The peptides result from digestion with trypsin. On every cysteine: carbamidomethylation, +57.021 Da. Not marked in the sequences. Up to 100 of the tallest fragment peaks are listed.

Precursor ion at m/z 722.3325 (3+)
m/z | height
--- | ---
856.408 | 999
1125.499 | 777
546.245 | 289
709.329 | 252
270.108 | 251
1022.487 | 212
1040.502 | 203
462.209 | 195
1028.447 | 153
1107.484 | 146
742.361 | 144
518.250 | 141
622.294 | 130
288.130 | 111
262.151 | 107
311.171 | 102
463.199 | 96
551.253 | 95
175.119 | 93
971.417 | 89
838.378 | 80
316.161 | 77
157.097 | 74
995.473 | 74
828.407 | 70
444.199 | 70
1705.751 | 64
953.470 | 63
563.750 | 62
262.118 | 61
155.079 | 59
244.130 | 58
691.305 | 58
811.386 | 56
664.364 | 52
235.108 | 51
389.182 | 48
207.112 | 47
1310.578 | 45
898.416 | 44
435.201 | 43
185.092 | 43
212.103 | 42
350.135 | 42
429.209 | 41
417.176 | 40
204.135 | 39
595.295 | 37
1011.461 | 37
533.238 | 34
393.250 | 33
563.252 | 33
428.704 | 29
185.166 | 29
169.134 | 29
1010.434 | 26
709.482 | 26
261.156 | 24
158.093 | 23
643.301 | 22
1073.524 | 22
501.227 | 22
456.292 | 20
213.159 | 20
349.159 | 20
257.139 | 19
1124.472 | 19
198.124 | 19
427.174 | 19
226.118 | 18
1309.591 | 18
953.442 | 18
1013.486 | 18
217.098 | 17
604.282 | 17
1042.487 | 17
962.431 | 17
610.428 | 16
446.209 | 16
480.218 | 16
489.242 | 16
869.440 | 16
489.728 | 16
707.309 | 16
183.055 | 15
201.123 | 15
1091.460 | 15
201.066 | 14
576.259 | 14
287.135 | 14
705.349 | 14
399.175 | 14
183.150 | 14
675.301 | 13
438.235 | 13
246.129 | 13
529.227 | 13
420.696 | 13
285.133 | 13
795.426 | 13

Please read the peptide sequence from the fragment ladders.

The precursor sits at m/z 722.3325 with charge 3+, so the neutral mass is 2163.976 Da.

y ladder, read from the C-terminal end, beginning with water plus a proton (19.018):
y1 175.119: +156.101 = R
y2 262.151: +87.032 = S
y? 480.218: +218.067 = a mass that would fit A + M(+15.99), or M + S
y? 551.253: +71.035 = A
y? 622.294: +71.041 = A
y? 709.329: +87.035 = S
y? 971.417: +262.088 = a mass that would fit D + F, or M + M
y? 1028.447: +57.030 = G
y? 1125.499: +97.052 = P
Difference between MH+ and the last y ion: 1039.48 = a gap that this step does not resolve

b ladder from the N-terminus, baseline proton = 1.007:
b2 262.118: +261.111 = a mass that would fit F + N
b4 546.245: +284.127 = a mass that would fit F + H
b5 643.301: +97.056 = P
b6 742.361: +99.060 = V
b7 856.408: +114.047 = N
b8 953.470: +97.062 = P
b9 1040.502: +87.032 = S
b? 1309.591: +269.089 = a gap that this step does not resolve

The complement of y 971.417 lies 115.02 from b 1309.591: D
The complement of y 709.329 lies 147.07 from b 1309.591: F

From these steps alone: <gap 261.111><gap 284.127>PVNPSPGDFSAA<gap 218.067>SR.

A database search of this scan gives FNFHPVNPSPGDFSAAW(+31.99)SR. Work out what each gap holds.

261.111 = FN (calculated 261.111)
284.127 = FH (calculated 284.127)
218.067 = W(+31.99) (calculated 218.069)
The whole peptide comes to 2163.976 Da, against 2163.976 measured.

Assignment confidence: 90%
Fragment matches:
* 157.10 = internal PS-CO
* 158.09 = y1-NH3
* 175.12 = y1
* 185.09 = internal PS
* 207.11 = internal FS-CO
* 212.10 = internal NP
* 217.10 = internal FS-H2O
* 235.11 = internal FS
* 257.14 = internal FH-CO
* 262.12 = b2
* 262.15 = y2
* 270.11 = internal PGD
* 285.13 = internal FH
* 311.17 = internal PVN
* 350.14 = internal DFS
* 399.18 = internal NFH
* 417.18 = internal PGDF
* 428.70 = b7^2
* 462.21 = y3-H2O
* 463.20 = y3-NH3
* 480.22 = y3
* 518.25 = a4
* 529.23 = b4-NH3
* 533.24 = y4-H2O
* 546.25 = b4
* 551.25 = y4
* 563.25 = y10^2
* 604.28 = y5-H2O
* 622.29 = y5
* 643.30 = b5
* 691.31 = y6-H2O
* 709.33 = y6
* 742.36 = b6
* 838.38 = y7-H2O
* 856.41 = b7
* 953.47 = b8
* 971.42 = y8
* 1010.43 = y9-H2O
* 1022.49 = b9-H2O
* 1028.45 = y9
* 1040.50 = b9
* 1107.48 = y10-H2O
* 1125.50 = y10
* 1309.59 = b12